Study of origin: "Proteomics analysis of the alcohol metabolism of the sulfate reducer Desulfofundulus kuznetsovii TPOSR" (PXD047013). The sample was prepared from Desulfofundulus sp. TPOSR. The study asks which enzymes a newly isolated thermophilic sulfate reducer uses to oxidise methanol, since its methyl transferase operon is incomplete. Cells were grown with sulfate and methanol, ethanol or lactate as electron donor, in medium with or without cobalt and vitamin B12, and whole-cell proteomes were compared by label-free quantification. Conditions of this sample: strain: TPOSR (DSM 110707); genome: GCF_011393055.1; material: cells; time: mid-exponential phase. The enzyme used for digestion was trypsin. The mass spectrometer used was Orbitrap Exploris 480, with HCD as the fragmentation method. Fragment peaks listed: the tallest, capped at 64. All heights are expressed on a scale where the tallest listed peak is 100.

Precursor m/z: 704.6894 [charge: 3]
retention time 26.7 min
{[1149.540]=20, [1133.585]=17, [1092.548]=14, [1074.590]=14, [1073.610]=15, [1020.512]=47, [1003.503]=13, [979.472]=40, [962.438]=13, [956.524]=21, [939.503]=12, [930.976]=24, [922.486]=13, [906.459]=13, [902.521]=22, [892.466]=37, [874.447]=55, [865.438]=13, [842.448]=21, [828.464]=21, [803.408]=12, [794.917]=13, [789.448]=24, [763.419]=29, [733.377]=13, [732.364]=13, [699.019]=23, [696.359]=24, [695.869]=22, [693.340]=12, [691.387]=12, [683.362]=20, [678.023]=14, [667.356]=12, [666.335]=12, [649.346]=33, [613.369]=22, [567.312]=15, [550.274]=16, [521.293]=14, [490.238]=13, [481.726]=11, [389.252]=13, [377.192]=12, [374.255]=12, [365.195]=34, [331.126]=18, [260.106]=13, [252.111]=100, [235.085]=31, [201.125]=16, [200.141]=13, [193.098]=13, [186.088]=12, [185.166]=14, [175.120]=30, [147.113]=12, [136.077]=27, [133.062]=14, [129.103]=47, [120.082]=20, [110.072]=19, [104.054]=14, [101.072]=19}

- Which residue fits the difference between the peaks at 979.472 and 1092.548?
  The gap is 113.076, which matches leucine or isoleucine (L/I), residue mass 113.084.

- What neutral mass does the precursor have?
  That works out to 2111.046 Da: (m/z − 1.00728) × 3.

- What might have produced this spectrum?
  NHLGQVTNDLQEEIM[Oxidation]KAR, 0.99

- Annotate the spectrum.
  {"y1": 175.120, "y3": 374.255, "y4": 521.293, "y6": 763.419, "y7": 892.466, "y8": 1020.512, "y9": 1133.585, "y9++": 567.312, "y12++": 732.364, "y15++": 874.447, "y16++": 930.976, "b2": 252.111, "b3": 365.195, "b5": 550.274, "b6": 649.346, "b9": 979.472, "b9++": 490.238, "b10": 1092.548, "y7-CH4SO": 828.464, "y8-CH4SO": 956.524, "y8-NH3": 1003.503, "y15-CH4SO++": 842.448, "y15-H2O++": 865.438, "y16-NH3++": 922.486, "b2-NH3": 235.085, "b7-NH3": 733.377, "b9-NH3": 962.438, "b9-NH3++": 481.726, "b12-H2O++": 666.335, "p-CH4SO+++": 683.362, "p-NH3+++": 699.019, "int GQ": 186.088, "int KA": 200.141, "int VT": 201.125, "int TND": 331.126, "Imm-Q": 101.072, "Imm-M": 104.054, "Imm-H": 110.072}